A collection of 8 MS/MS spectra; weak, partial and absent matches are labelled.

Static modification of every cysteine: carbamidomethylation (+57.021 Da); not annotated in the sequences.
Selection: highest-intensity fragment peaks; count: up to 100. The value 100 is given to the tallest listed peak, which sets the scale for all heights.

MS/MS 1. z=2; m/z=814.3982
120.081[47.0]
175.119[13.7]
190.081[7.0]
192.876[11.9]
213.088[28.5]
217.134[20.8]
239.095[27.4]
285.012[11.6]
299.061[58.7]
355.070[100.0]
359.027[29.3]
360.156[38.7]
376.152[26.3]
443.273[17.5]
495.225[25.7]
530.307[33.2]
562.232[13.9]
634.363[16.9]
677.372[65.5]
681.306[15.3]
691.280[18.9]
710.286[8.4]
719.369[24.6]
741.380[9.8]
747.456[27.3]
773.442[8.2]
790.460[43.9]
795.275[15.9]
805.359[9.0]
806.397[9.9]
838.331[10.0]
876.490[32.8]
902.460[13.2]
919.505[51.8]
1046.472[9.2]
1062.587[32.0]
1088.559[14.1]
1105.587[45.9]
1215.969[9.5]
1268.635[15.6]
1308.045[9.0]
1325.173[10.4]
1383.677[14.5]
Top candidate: FPDYWELFSPK[+43.0058]R
Probability correct: 90%
Calculated mass: 1626.7831 Da
Precursor error: -0.8 ppm
Bond coverage: 9 of 11
Ions assigned: [(120.081, "imm(F)"), (175.119, "y1"), (213.088, "int PD"), (217.134, "a2"), (360.156, "b3"), (376.152, "int PDY"), (443.273, "y3"), (530.307, "y4"), (562.232, "int PDYW"), (677.372, "y5"), (691.280, "b5-H2O"), (773.442, "y6-NH3"), (790.460, "y6"), (838.331, "b6"), (902.460, "y7-NH3"), (919.505, "y7"), (1088.559, "y8-NH3"), (1105.587, "y8"), (1268.635, "y9"), (1383.677, "y10")]

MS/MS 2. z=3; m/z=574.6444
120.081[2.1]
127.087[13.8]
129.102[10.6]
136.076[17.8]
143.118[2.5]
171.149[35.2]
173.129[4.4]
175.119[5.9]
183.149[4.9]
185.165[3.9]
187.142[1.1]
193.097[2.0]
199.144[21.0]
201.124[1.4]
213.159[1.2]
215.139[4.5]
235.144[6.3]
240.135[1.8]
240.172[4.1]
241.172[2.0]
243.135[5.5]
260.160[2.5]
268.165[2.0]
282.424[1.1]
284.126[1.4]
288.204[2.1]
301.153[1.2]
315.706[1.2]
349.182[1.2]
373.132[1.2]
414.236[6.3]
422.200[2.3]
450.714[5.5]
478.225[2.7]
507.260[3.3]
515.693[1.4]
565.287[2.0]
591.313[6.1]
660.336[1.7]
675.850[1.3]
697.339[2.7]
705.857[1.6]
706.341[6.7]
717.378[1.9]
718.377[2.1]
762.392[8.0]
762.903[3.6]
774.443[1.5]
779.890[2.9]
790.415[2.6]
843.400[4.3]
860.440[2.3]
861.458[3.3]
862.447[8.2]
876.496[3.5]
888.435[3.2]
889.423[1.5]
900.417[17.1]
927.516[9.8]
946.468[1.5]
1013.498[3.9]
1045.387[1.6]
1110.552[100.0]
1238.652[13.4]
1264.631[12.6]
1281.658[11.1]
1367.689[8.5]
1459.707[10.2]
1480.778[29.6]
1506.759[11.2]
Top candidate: VVLEK[+43.0058]PIGHDLESSR
Probability correct: 85%
Next best: other - 15%
Calculated mass: 1720.9108 Da
Precursor error: +0.3 ppm
Bond coverage: 12 of 14
From protein: Glucose-6-phosphate 1-dehydrogenase (zwf, O68282)
Protein positions: 141-155
Taxon: Pseudomonas aeruginosa
Ions assigned: [(171.149, "a2"), (175.119, "y1"), (185.165, "int VL-CO"), (199.144, "b2"), (213.159, "int VL"), (215.139, "int LE-CO"), (243.135, "int LE"), (268.165, "int PIG"), (301.153, "int EK[+43.0058]"), (349.182, "y3"), (414.236, "int LEK[+43.0058]"), (422.200, "y7^2"), (450.714, "y8^2"), (478.225, "y4"), (507.260, "y9^2"), (591.313, "y5"), (697.339, "y12-NH3^2"), (705.857, "y12^2"), (706.341, "y6"), (762.392, "y13^2"), (843.400, "y7"), (861.458, "parent^2"), (900.417, "y8"), (1013.498, "y9"), (1110.552, "y10"), (1264.631, "y11-NH3"), (1281.658, "y11"), (1506.759, "y13-NH3")]

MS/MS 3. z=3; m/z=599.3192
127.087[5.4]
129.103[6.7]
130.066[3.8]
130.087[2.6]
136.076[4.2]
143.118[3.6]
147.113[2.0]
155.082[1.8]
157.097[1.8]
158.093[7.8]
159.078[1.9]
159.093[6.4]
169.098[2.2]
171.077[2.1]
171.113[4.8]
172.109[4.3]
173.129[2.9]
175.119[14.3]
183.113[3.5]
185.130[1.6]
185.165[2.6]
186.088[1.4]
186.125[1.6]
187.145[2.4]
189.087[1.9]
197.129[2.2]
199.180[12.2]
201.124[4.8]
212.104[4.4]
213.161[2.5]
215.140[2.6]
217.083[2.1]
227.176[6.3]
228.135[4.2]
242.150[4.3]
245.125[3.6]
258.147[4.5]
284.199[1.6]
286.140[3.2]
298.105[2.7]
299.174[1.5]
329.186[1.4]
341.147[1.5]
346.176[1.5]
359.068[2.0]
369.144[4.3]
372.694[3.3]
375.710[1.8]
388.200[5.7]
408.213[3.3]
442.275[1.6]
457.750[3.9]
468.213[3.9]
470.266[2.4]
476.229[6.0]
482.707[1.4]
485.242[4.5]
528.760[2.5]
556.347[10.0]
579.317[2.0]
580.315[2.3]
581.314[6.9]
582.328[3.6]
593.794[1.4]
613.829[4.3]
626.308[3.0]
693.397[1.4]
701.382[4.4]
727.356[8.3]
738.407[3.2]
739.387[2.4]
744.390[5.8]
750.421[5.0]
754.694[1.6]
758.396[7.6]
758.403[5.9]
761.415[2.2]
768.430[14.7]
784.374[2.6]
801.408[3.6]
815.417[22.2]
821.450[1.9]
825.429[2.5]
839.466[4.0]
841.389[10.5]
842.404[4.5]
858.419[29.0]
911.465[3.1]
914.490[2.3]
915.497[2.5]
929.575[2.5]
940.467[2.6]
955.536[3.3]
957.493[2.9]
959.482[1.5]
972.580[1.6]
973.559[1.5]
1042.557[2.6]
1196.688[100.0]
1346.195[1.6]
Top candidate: QADAVLLGAVGGPK[+43.0058]WDR
Probability correct: 90%
Calculated mass: 1794.9377 Da
Precursor error: -1.1 ppm
Bond coverage: 8 of 16
From protein: 3-isopropylmalate dehydrogenase (leuB, Q51375)
Protein positions: 65-81
Taxon: Pseudomonas aeruginosa
Ions assigned: [(158.093, "y1-NH3"), (159.093, "imm(W)"), (172.109, "a2"), (175.119, "y1"), (212.104, "int GGP"), (228.135, "int GAV"), (242.150, "int LGA"), (284.199, "int AVL"), (286.140, "int DAV"), (298.105, "b3-NH3"), (369.144, "b4-NH3"), (372.694, "y5^2"), (468.213, "b5-NH3"), (476.229, "y3"), (485.242, "b5"), (580.315, "b6-H2O"), (693.397, "b7-H2O"), (727.356, "y5-NH3"), (744.390, "y5"), (750.421, "b8-H2O"), (768.430, "b8"), (784.374, "y6-NH3"), (801.408, "y6"), (821.450, "b9-H2O"), (825.429, "y16-H2O^2"), (839.466, "b9"), (841.389, "y7-NH3"), (858.419, "y7"), (940.467, "y8-NH3"), (957.493, "y8")]

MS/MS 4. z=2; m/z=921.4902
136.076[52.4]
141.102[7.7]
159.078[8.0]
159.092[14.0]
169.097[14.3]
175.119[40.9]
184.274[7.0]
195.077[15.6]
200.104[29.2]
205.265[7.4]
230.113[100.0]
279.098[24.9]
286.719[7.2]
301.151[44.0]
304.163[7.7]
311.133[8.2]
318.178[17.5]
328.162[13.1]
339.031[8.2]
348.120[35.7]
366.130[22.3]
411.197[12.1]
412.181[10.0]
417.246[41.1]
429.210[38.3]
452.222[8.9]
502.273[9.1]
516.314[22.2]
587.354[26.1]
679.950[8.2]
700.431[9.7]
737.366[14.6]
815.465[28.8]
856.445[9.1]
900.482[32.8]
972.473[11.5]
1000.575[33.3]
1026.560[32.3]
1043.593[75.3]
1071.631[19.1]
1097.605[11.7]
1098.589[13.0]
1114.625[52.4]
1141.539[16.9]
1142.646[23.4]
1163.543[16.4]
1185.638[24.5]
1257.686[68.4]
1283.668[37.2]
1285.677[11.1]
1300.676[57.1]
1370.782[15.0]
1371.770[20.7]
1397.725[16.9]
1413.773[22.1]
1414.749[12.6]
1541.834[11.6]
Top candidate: TQAQLDAAGK[+43.0058]DIAVLER
Probability correct: 90%
Calculated mass: 1840.9643 Da
Precursor error: +0.8 ppm
Bond coverage: 13 of 16
From protein: D-amino acid dehydrogenase 1 (dadA1, Q9HTQ0)
Protein positions: 143-159
Taxon: Pseudomonas aeruginosa
Ions assigned: [(175.119, "y1"), (200.104, "int QA"), (230.113, "b2"), (301.151, "b3"), (304.163, "y2"), (328.162, "int QAQ"), (411.197, "b4-H2O"), (412.181, "b4-NH3"), (417.246, "y3"), (429.210, "b4"), (516.314, "y4"), (587.354, "y5"), (700.431, "y6"), (815.465, "y7"), (1026.560, "y9-NH3"), (1043.593, "y9"), (1097.605, "y10-NH3"), (1114.625, "y10"), (1283.668, "y12-NH3"), (1300.676, "y12"), (1413.773, "y13"), (1541.834, "y14")]

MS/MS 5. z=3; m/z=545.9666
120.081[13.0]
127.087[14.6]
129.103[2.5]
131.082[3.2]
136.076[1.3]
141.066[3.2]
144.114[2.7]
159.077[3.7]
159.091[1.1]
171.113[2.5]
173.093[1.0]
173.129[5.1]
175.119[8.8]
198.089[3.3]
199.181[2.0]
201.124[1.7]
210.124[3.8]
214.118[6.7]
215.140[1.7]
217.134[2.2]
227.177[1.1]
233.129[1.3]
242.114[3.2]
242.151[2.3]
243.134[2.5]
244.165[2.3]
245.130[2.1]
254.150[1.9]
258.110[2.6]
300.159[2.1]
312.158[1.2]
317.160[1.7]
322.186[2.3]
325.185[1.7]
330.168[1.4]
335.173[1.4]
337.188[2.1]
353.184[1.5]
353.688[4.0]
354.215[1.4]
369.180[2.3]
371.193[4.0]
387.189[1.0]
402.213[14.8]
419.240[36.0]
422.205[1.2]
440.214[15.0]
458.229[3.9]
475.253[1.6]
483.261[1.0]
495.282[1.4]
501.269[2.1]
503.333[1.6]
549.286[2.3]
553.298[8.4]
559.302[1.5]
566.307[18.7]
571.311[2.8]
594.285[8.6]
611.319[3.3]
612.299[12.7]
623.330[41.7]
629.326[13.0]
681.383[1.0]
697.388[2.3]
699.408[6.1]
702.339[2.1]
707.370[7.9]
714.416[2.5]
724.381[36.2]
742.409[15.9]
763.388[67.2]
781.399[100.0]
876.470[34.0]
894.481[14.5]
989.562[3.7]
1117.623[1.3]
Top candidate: K[+43.0058]SLEGALLGTGFPFR
Probability correct: 70%
Next best: [+43.0058]-KSLEGALLGTGFPFR - 20%
From protein: Nus factor SuhB (suhB, Q9HXI4)
Protein positions: 148-162
Taxon: Pseudomonas aeruginosa
Ions assigned for the leading candidate: [(120.081, "imm(F)"), (131.082, "int GT-CO"), (141.066, "int GT-H2O"), (144.114, "a1"), (159.077, "int GT"), (171.113, "int LG"), (173.129, "int SL-CO"), (175.119, "y1"), (199.181, "int LL-CO"), (201.124, "int SL"), (210.124, "y3^2"), (215.140, "int LE-CO"), (217.134, "int FP-CO"), (227.177, "int LL"), (242.114, "b2-NH3"), (242.151, "int GAL"), (243.134, "int LE"), (245.130, "int FP"), (258.110, "int EGA"), (322.186, "y2"), (330.168, "int SLE"), (353.688, "y6-H2O^2"), (354.215, "b3-H2O"), (371.193, "int LEGA"), (387.189, "int SLEG"), (402.213, "y3-NH3"), (419.240, "y3"), (483.261, "b4-H2O"), (495.282, "y9-H2O^2"), (501.269, "b4"), (549.286, "y4-NH3"), (566.307, "y4"), (611.319, "b6-H2O"), (612.299, "b6-NH3"), (623.330, "y5"), (629.326, "b6"), (714.416, "a7"), (724.381, "y6"), (742.409, "b7"), (763.388, "y7-H2O"), (781.399, "y7"), (876.470, "y8-H2O"), (894.481, "y8"), (989.562, "y9-H2O"), (1117.623, "y11-H2O")]

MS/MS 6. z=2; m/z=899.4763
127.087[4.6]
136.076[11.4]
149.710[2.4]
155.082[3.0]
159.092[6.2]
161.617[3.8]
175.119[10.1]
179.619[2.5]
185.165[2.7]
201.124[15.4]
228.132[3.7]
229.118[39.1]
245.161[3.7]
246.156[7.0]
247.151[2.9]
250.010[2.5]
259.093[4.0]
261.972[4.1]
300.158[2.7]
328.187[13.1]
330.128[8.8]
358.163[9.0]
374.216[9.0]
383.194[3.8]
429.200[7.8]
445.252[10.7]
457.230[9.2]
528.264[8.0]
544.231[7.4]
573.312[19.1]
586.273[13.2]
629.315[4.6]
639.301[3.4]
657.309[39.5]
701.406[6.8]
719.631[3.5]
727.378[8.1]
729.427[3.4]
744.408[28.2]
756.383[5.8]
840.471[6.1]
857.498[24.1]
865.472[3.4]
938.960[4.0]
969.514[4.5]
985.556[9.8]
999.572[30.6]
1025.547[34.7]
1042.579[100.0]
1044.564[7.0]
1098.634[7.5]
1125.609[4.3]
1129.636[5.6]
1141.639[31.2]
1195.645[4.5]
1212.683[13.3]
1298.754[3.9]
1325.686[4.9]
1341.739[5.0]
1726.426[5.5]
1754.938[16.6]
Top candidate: DIVEEAVGQIK[+43.0058]QAQAR
Probability correct: 90%
Calculated mass: 1796.9381 Da
Precursor error: -0.0 ppm
Bond coverage: 14 of 15
Ions assigned: [(175.119, "y1"), (201.124, "a2"), (229.118, "b2"), (246.156, "y2"), (259.093, "int EE"), (300.158, "int EAV"), (328.187, "b3"), (330.128, "int EEA"), (358.163, "int VEE"), (374.216, "y3"), (429.200, "int VEEA"), (445.252, "y4"), (457.230, "b4"), (573.312, "y5"), (586.273, "b5"), (629.315, "a6"), (639.301, "b6-H2O"), (657.309, "b6"), (744.408, "y6"), (756.383, "b7"), (840.471, "y7-NH3"), (857.498, "y7"), (985.556, "y8"), (1025.547, "y9-NH3"), (1042.579, "y9"), (1141.639, "y10"), (1212.683, "y11")]

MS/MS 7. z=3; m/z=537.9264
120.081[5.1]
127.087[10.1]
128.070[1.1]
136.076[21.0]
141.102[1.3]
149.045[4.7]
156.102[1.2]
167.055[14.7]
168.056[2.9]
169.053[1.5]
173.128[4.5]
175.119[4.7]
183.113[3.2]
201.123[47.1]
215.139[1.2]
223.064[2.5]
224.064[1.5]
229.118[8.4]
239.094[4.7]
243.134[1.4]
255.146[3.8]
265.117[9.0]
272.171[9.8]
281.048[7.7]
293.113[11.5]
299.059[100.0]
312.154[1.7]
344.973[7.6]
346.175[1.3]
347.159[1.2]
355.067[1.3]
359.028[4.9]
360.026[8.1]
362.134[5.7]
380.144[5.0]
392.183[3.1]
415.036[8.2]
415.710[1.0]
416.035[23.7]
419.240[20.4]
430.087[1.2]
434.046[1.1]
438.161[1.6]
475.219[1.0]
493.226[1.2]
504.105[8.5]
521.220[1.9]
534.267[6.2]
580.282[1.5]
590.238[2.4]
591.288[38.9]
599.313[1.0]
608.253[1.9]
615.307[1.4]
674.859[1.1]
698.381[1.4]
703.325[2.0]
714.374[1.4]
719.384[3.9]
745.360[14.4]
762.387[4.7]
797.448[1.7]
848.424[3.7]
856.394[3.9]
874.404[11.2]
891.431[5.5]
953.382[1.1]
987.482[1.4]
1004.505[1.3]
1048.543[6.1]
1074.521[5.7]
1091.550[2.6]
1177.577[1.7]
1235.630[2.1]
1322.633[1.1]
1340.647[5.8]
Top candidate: DLYESIEK[+43.0058]GDFPR
Probability correct: 90%
Calculated mass: 1610.7577 Da
Precursor error: -0.2 ppm
Bond coverage: 11 of 12
From protein: Catalase A (katA, O52762)
Protein positions: 244-256
Taxon: Pseudomonas aeruginosa
Ions assigned: [(120.081, "imm(F)"), (136.076, "imm(Y)"), (175.119, "y1"), (201.123, "a2"), (215.139, "int IE-CO"), (229.118, "b2"), (243.134, "int IE"), (255.146, "y2-NH3"), (265.117, "int YE-CO"), (272.171, "y2"), (293.113, "int YE"), (362.134, "int YES-H2O"), (380.144, "int YES"), (392.183, "b3"), (419.240, "y3"), (493.226, "a4"), (521.220, "b4"), (534.267, "y4"), (590.238, "b5-H2O"), (591.288, "y5"), (608.253, "b5"), (703.325, "b6-H2O"), (745.360, "y6-NH3"), (762.387, "y6"), (874.404, "y7-NH3"), (891.431, "y7"), (987.482, "y8-NH3"), (1004.505, "y8"), (1074.521, "y9-NH3"), (1091.550, "y9")]

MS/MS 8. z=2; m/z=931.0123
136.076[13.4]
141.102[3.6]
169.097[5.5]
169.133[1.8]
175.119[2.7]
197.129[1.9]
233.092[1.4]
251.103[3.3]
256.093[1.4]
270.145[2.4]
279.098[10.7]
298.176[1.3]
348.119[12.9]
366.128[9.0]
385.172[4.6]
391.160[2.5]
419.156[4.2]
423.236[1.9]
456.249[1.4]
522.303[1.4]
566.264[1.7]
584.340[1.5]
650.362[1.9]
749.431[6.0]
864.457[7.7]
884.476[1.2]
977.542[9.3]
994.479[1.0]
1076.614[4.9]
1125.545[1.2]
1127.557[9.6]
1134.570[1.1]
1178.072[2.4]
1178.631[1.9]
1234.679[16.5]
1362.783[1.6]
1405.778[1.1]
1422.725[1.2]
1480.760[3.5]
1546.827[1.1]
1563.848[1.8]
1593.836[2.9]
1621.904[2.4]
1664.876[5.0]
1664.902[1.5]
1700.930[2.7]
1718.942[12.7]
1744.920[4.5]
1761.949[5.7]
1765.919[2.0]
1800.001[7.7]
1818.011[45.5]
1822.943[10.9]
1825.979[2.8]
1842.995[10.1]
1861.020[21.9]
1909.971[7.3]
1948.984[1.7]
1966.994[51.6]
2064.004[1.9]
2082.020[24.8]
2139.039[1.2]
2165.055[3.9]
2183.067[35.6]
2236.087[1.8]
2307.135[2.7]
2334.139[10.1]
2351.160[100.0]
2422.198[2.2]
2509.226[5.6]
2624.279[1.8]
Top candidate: VPTGTK[+43.0058]GTVIDVQVFTR
Probability correct: 40%
Next best: other - 60%
Ions assigned: [(169.133, "a2"), (175.119, "y1"), (197.129, "b2"), (298.176, "b3"), (423.236, "y3"), (456.249, "b5"), (522.303, "y4"), (650.362, "y5"), (749.431, "y6"), (864.457, "y7"), (884.476, "b9"), (977.542, "y8"), (1076.614, "y9"), (1234.679, "y11"), (1405.778, "y12"), (1546.827, "y14-NH3"), (1563.848, "y14"), (1664.902, "y15"), (1744.920, "y16-NH3"), (1761.949, "y16"), (1861.020, "parent")]

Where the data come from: The sample was prepared from Pseudomonas aeruginosa BWHPSA046. Target proteins of the cyclophostin/cyclipostin analog inhibitor probe CyC32yne were captured from a total lysate of Pseudomonas aeruginosa PAO1 by click-chemistry activity-based protein profiling. Probe-treated lysate was compared with a DMSO control lysate by label-free proteomics. The peptides come from proteins digested with trypsin. Recorded on Q Exactive Plus. Note that fragments of known charge are reported as if singly charged.